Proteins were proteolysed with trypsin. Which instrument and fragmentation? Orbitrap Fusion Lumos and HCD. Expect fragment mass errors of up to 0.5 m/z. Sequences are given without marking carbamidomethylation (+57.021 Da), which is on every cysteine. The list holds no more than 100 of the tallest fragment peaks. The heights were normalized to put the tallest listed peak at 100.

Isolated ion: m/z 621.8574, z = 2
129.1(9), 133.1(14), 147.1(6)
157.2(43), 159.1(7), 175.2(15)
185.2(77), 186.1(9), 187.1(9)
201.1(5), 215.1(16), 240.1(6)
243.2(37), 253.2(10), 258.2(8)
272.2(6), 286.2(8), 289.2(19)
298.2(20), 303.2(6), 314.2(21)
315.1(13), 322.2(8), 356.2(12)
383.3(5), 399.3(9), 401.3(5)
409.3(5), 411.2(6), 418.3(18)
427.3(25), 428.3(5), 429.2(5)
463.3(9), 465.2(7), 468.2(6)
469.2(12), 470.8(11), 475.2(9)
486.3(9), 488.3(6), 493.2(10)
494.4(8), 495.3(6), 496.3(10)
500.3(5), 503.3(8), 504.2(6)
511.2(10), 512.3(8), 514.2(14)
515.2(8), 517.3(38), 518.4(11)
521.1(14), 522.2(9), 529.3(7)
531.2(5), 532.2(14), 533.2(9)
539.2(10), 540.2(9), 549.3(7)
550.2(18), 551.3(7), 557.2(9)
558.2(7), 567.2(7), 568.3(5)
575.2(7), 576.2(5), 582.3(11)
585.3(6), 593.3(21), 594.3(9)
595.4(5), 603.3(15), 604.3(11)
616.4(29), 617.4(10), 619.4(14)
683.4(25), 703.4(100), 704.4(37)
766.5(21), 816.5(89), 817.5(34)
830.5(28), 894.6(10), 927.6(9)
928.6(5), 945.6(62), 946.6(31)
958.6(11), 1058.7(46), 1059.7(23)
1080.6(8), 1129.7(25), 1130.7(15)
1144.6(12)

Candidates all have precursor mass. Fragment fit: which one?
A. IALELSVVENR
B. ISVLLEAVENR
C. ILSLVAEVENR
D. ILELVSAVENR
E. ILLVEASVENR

A - IALELSVVENR. Totals of matched b and y ions: 15 for A, 8 for B, 9 for C, 8 for D and 8 for E.

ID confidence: very high
Peak assignments: 175.2 y1 | 289.2 y2 | 418.3 y3 | 517.3 y4 | 616.4 y5 | 703.4 y6 | 816.5 y7 | 945.6 y8 | 1058.7 y9 | 1129.7 y10 | 185.2 b2 | 298.2 b3 | 427.3 b4 | 272.2 y2-NH3 | 401.3 y3-NH3 | 500.3 y4-NH3 | 409.3 b4-H2O | 157.2 a2 | 399.3 a4 | 428.3 b4 M+1 | 518.4 y4 M+1 | 617.4 y5 M+1 | 704.4 y6 M+1 | 817.5 y7 M+1 | 946.6 y8 M+1 | 1059.7 y9 M+1 | 1130.7 y10 M+1